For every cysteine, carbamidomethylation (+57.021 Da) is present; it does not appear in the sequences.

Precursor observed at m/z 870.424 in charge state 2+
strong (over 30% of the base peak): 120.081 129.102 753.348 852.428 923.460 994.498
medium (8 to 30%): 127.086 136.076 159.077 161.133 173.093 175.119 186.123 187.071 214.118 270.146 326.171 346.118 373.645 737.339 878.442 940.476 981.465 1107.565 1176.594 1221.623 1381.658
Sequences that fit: {"SSIACNLAAVSAAEGYR": 0.99}
Molecular formula: C72H118N22O26S; Intensity explained: 59%; Bond coverage: 7 of 16; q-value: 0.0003; Residues the ladder does not order: S1-A4, N6-L7, S11-Y16
Ions assigned: 175.119 -> y1; 753.348 -> y7; 852.428 -> y8; 923.460 -> y9; 994.498 -> y10; 1221.623 -> y12; 1381.658 -> y13; 270.146 -> b3-18; 159.077 -> int. SA; 187.071 -> int. EG; 346.118 -> int. ACN; 136.076 -> immonium Y

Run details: Biological source: Pseudomonas aeruginosa BWHPSA046. Sample conditions: strain: PAO1; material: total cell lysate; extract: streptavidin enrichment of desthiobiotin-clicked proteins. Enzymatic digestion was performed using trypsin. The instrument in this experiment was Q Exactive Plus. Fragment m/z values are singly charged equivalents where a charge could be assigned, and as recorded otherwise.